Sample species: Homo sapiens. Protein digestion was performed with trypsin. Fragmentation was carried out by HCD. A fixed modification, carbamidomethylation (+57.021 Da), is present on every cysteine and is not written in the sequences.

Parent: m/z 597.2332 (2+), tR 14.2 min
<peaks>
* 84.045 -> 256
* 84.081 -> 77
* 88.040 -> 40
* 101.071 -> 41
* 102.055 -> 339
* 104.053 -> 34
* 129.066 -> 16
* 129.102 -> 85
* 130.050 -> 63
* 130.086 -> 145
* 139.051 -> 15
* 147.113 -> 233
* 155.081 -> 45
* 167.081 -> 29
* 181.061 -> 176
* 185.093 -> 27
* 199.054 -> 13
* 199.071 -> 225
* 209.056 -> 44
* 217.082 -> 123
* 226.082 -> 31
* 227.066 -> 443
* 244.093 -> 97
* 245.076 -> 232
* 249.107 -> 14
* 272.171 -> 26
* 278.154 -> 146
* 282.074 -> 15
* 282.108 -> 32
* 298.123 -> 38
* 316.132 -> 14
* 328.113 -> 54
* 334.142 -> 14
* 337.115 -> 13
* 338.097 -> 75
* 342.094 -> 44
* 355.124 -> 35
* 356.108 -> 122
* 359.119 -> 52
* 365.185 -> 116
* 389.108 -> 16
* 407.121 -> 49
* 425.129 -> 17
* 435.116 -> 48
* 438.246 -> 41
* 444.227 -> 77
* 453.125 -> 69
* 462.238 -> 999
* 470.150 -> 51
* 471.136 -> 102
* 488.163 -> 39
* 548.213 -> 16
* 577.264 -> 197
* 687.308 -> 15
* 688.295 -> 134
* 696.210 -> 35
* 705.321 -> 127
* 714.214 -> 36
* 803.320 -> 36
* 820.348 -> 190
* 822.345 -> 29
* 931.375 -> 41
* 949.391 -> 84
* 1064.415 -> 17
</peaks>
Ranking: {"EDEDQDPSMK": 0.99}
Elemental formula: C46H72N12O23S; Precursor error: -3.0 ppm; Share of listed intensity explained: 78%; From protein: Kinesin-like protein KIF13B (KIF13B, Q9NQT8); Protein positions: 554-563; Neutral mass: 1192.452 Da; Stretches of unproven order: none
Interpreted peaks:
ion	m/z
y1	147.113
y2	278.154
y3	365.185
y4	462.238
y5	577.264
y6	705.321
y7	820.348
y8	949.391
y9	1064.415
b2	245.076
y1-H2O	129.102
y1-NH3	130.086
y4-H2O	444.227
y6-H2O	687.308
y6-NH3	688.295
y7-NH3	803.320
y8-H2O	931.375
b2-H2O	227.066
b3-H2O	356.108
b4-H2O	471.136
b6-H2O	714.214
a1	102.055
a2	217.082
int PS-H2O	167.081
int PS	185.093
int DQ	244.093
int PSM-H2O	298.123
int PSM	316.132
int DQD	359.119
int DEDQ	488.163
Imm-E-H2O	84.045
Imm-K-NH3	84.081
Imm-D	88.040
Imm-Q	101.071
Imm-M	104.053